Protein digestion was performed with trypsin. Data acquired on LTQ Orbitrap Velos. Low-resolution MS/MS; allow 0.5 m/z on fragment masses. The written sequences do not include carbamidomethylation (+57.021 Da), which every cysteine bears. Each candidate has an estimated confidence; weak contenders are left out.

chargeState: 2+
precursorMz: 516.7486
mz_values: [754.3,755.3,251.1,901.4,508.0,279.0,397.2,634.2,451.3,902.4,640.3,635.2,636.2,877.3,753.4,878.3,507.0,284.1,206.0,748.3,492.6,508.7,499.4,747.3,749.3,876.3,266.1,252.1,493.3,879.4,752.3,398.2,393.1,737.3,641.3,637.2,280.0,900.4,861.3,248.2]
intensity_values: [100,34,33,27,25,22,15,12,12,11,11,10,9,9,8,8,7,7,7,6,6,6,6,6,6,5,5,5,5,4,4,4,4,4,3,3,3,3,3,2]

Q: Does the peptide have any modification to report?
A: Yes. To be listed: a heavy SILAC label on K8.

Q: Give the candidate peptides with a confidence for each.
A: MFNQDIEK(+8.01) - high, 99%

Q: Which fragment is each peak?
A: y2 284.1; y3 397.2; y5 640.3; y6 754.3; y7 901.4; y7 2+ 451.3; b2 279.0; b3 393.1; b5 636.2; b6 749.3; b7 878.3; y2-H2O 266.1; y6-NH3 737.3; b7-NH3 861.3; a2 251.1; prec-H2O 2+ 508.0; y3 isotope 398.2; b5 isotope 637.2; y5 isotope 641.3; y6 isotope 755.3; b7 isotope 879.4; y7 isotope 902.4

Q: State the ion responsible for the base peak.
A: The signal at m/z 754.3 corresponds to y6, namely the last 6 residues (NQDIEK), charge 1+.